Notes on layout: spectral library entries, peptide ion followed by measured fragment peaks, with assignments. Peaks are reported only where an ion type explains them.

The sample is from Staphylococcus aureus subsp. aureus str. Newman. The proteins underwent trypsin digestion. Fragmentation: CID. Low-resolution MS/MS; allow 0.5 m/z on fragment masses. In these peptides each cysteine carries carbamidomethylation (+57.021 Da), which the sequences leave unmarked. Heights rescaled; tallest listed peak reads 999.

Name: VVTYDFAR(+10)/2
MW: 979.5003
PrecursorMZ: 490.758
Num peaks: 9
171.1 82 a2+
199.1 100 b2+
300.2 31 b3+
391.8 50 y6++
481.7 999 prec-H2O++
518.3 51 y4+
663.5 48 y5-H2O+
681.4 90 y5+
782.4 754 y6+
How sure: 99%